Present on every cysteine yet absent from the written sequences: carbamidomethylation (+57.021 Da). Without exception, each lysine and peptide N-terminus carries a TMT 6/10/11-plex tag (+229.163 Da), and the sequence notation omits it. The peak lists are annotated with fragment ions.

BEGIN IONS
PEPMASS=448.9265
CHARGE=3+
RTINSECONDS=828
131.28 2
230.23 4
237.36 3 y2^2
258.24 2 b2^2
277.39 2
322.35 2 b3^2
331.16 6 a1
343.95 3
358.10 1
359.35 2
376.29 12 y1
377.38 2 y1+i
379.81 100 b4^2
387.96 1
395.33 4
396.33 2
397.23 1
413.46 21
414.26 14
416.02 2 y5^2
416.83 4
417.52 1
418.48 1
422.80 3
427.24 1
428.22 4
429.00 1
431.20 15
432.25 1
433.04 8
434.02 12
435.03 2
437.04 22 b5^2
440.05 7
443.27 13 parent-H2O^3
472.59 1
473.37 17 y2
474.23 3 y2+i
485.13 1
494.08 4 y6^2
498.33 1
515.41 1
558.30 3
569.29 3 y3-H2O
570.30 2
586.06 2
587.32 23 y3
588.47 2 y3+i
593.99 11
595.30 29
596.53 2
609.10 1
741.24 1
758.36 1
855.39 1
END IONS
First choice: ERQDNPK (confidence 98%)
Formula: C51[13C]8H99N15[15N]2O18
Theoretical neutral mass: 1343.7563 Da
Error: +1.0 ppm
Explained intensity: 55%
Bonds covered: 6 of 6
Organism: Mus musculus
Neutral mass: 1343.758 Da
Residues the ladder does not order: none

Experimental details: The sample comes from Mus musculus. Protease used: trypsin. The technique used to fragment the peptides was CID. The fragment scans are low resolution (about ±0.5 m/z).